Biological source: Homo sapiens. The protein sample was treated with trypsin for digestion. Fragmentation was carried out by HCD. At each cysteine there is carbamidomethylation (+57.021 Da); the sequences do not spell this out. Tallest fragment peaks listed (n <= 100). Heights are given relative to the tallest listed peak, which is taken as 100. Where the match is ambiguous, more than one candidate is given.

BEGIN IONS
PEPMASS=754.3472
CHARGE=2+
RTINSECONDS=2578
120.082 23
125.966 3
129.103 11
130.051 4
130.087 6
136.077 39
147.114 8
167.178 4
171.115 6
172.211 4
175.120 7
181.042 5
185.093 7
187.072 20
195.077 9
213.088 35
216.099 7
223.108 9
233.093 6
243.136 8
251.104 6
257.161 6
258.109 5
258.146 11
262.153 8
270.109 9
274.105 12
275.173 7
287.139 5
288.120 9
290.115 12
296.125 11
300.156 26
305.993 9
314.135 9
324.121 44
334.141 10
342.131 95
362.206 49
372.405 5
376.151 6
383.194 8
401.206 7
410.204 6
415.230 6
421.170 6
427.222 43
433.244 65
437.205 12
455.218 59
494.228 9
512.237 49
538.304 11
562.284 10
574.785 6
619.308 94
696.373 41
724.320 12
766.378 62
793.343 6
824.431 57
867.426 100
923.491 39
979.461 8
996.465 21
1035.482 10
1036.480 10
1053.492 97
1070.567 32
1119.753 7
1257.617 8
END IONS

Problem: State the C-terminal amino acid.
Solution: K (lysine).

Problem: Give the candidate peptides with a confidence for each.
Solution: (pyro)-QTELGETFGEASQK (0.90)

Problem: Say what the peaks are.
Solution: Imm-F at 120.082; y1-H2O at 129.103; y1-NH3 at 130.087; y1 at 147.114; internal LG at 171.115; a2 at 185.093; internal GE at 187.072; b2-H2O at 195.077; b2 at 213.088; internal SQ at 216.099; internal EL at 243.136; y2-H2O at 257.161; internal GEA at 258.109; y2-NH3 at 258.146; internal GET-H2O at 270.109; y2 at 275.173; internal ASQ at 287.139; internal GET at 288.120; internal ELG at 300.156; a3 at 314.135; b3-H2O at 324.121; internal FGE at 334.141; b3 at 342.131; y3 at 362.206; internal TELG at 401.206; y4-H2O at 415.230; a4 at 427.222; y4 at 433.244; b4-H2O at 437.205; b4 at 455.218; b5-H2O at 494.228; b5 at 512.237; y5 at 562.284; y11-H2O 2+ at 574.785; y6 at 619.308; b7-H2O at 724.320; y7 at 766.378; y8 at 867.426; y9 at 996.465; y10-H2O at 1035.482; y10-H2O M+1 at 1036.480; y10 at 1053.492
Further peaks fit a co-eluting peptide: YSGEFVQSAYLSR (2+, m/z 753.87): y1 at 175.120; b2 at 251.104; y2 at 262.153; y4 at 538.304; y6 at 696.373; y7 at 824.431; y9 at 1070.567